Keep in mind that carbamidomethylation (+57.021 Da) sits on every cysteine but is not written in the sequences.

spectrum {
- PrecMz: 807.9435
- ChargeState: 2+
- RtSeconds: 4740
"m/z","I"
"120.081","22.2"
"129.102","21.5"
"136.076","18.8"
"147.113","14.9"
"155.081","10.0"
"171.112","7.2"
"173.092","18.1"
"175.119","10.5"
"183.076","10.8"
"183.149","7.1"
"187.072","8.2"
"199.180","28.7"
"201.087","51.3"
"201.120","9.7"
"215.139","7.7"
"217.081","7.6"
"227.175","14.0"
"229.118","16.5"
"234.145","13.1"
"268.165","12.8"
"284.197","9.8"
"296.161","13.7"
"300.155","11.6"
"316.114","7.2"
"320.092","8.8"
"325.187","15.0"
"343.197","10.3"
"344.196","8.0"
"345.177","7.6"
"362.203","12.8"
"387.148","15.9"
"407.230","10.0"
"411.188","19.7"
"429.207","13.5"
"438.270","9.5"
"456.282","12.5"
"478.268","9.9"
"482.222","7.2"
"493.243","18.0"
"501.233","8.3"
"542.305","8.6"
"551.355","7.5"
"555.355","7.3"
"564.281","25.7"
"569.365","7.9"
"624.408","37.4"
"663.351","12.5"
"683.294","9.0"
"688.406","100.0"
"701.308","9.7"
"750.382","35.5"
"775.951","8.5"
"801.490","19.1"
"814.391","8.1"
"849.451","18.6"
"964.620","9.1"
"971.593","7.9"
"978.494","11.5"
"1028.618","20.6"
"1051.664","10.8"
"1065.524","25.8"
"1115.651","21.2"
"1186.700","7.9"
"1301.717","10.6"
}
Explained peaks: 129.102 = y1-H2O; 147.113 = y1; 173.092 = a2; 183.076 = b2-H2O; 201.087 = b2; 296.161 = b3-H2O; 300.155 = AID internal; 407.230 = y3; 411.188 = b4-H2O; 478.268 = y4; 482.222 = b5-H2O; 624.408 = y6-CH4SO; 683.294 = b8-H2O; 688.406 = y6; 701.308 = b8; 801.490 = y7; 814.391 = b9; 964.620 = y10-CH4SO; 971.593 = y9; 1028.618 = y10; 1115.651 = y11; 1186.700 = y12; 1301.717 = y13
First choice: EAIDASGGLIPLAM(+15.99)IK
Certainty: very strong
Precursor mass error: +1.6 ppm
Bonds covered: 12 of 15
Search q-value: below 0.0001
Species: Ectocarpus siliculosus
Neutral mass: 1613.872 Da
Residues whose order the peaks leave open: E1-A2, P11-L12, M14-I15
Apparently also in the isolation window: IIGATIVGAGAGDM(+15.99)ISEVSVAMQSK (3+), giving 227.175 = b2; 234.145 = y2; 284.197 = b3; 362.203 = y3; 456.282 = b5; 493.243 = y4; 564.281 = y5; 569.365 = b6; 663.351 = y6; 750.382 = y7; 849.451 = y8; 978.494 = y9; 1065.524 = y10

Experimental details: Organism: Ectocarpus siliculosus. For digestion, trypsin was used. Which instrument and fragmentation? Q Exactive HF-X and HCD.